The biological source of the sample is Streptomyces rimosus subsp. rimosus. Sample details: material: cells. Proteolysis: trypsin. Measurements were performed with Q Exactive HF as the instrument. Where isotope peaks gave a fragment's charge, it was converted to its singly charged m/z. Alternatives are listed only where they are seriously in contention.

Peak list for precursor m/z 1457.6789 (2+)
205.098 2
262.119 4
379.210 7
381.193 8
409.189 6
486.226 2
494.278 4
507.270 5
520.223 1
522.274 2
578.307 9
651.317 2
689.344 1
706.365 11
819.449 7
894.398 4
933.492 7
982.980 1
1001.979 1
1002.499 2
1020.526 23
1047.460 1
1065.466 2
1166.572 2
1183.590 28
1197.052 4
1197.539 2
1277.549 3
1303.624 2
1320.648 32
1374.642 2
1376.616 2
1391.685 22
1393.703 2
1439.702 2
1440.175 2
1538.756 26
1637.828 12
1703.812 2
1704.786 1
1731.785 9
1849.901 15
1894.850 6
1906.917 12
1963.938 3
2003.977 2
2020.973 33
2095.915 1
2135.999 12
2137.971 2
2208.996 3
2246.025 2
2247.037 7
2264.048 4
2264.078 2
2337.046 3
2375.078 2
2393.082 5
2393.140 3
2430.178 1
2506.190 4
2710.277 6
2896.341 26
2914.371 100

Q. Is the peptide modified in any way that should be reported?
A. No, there is none to report.

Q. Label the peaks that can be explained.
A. [(379.21, "y3 +GFR"), (507.27, "y4 +Q"), (578.31, "y5 +A"), (706.37, "y6 +Q"), (819.45, "y7 +I"), (933.49, "y8 +N"), (1020.53, "y9 +S"), (1183.59, "y10 +Y"), (1320.65, "y11 +H"), (1391.69, "y12 +A"), (1538.76, "y13 +F"), (1637.83, "y14 +V"), (1849.90, "y16 +PD"), (1906.92, "y17 +G"), (1963.94, "y18 +G"), (2020.97, "y19 +G"), (2136.00, "y20 +D"), (2264.05, "y21 +Q"), (2393.08, "y22 +E"), (1197.05, "y22 2+"), (2506.19, "y23 +I"), (2710.28, "y25 +GF"), (205.10, "b2 +GF"), (262.12, "b3 +G"), (409.19, "b4 +F"), (522.27, "b5 +I"), (651.32, "b6 +E"), (894.40, "b8 +QD"), (1065.47, "b11 +GGG"), (1277.55, "b13 +PD"), (1376.62, "b14 +V"), (1731.79, "b17 +FAH"), (1894.85, "b18 +Y"), (2095.92, "b20 +SN"), (2209.00, "b21 +I"), (2337.05, "b22 +Q"), (689.34, "y6-NH3"), (1166.57, "y10-NH3"), (1303.62, "y11-NH3"), (1001.98, "y19-H2O 2+"), (2246.03, "y21-H2O"), (2247.04, "y21-NH3"), (2375.08, "y22-H2O"), (1047.46, "b11-H2O"), (381.19, "a4"), (494.28, "a5"), (2914.37, "precursor")]

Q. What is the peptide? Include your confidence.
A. GFGFIEQDGGGPDVFAHYSNIQAQGFR
Estimated probability: 99%

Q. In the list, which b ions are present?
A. b2, b3, b4, b5, b6, b8, b11, b13, b14, b17, b18, b20, b21 and b22.

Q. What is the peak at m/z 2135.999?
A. m/z 2135.999 corresponds to y20, i.e. the last 20 residues (DGGGPDVFAHYSNIQAQGFR), charge 1+.

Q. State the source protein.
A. Cold shock protein ScoF (scoF4, A0ABY3YWV6), residues 14 to 40.

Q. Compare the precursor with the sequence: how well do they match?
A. Calculation gives m/z 1457.6808, hence an error of -1.3 ppm.